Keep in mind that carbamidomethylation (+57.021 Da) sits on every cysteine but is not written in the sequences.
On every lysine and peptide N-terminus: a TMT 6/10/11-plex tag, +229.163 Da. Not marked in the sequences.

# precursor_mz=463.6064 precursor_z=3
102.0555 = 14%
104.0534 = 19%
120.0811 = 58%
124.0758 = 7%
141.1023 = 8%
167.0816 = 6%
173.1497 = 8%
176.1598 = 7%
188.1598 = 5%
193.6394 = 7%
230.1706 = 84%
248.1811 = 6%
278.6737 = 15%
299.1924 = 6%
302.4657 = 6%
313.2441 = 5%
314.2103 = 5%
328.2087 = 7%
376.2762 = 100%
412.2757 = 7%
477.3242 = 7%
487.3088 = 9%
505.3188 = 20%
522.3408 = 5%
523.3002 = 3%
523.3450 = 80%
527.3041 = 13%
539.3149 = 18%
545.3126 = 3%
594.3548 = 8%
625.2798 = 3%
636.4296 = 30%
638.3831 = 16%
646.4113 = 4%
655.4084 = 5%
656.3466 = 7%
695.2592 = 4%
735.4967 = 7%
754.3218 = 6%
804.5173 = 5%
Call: RTS(ph)VLFK (very likely, 95%) or RT(ph)SVLFK (long shot, 5%)
The site of the modification is ambiguous.
Molecular formula: C55[13C]8H108N13[15N]2O17P
Matched intensity: 63%
Backbone bonds with an ion: 5 of 6
Protein: Bromodomain and PHD finger-containing protein 3 (BRPF3, Q9ULD4)
Species: Homo sapiens
Observed mass: 1387.797 Da
Stretches of unproven order: T2-S3
Peaks accounted for for the first candidate:
y(1) 376.28
y(2) 523.35
y(3) 636.43
y(4) 735.50
b(1)(2+) 193.64
y(5)-98 804.52
b(3)-98(2+) 278.67
b(4)-98 655.41
b(4)-98(2+) 328.21
immonium F 120.08
cleaved tag 230.17

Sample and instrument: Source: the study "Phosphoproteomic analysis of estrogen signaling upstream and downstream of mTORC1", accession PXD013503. Origin (species): Homo sapiens. Conditions of this sample: strain: MCF-7; material: cells; mixed conditions: estrogen; estrogen plus rapamycin. The spectra were recorded on Q Exactive.